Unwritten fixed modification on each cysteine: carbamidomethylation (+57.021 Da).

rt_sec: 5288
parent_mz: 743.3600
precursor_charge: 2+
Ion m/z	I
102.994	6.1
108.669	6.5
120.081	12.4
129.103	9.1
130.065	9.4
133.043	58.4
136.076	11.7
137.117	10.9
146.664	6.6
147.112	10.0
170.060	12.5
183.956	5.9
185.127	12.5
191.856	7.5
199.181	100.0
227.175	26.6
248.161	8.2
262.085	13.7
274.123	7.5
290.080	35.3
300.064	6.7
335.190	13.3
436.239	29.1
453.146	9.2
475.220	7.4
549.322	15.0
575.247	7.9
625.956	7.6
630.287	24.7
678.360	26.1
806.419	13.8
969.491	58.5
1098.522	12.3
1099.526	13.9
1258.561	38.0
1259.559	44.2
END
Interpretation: LLCEYQELTSTK isolated at M+1 (0.85); LLCEYQ(deam)ELTSTK (0.05)
Deamidation and a 13C precursor both add about 1 Da.
Explained intensity: 79%
Bonds covered: 10 of 11
From protein: Keratin, type II cytoskeletal 78 (KRT78, Q8N1N4)
Protein positions: 392-403
Ions assigned for the first candidate: [(147.11, "y1 +K"), (248.16, "y2 +T"), (335.19, "y3 +S"), (436.24, "y4 +T"), (549.32, "y5 +L"), (678.36, "y6 +E"), (806.42, "y7 +Q"), (969.49, "y8 +Y"), (1098.52, "y9 +E"), (1258.56, "y10 +C"), (227.18, "b2 +LL"), (129.10, "y1-H2O"), (199.18, "a2"), (262.09, "CE-CO internal"), (274.12, "LC internal"), (290.08, "CE internal"), (453.15, "CEY internal"), (133.04, "C(cam) immonium"), (136.08, "Y immonium"), (1099.53, "y9+i"), (1259.56, "y10+i")]

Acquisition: The sample material stems from Homo sapiens. Proteins were proteolysed with trypsin. Fragmentation mode: HCD.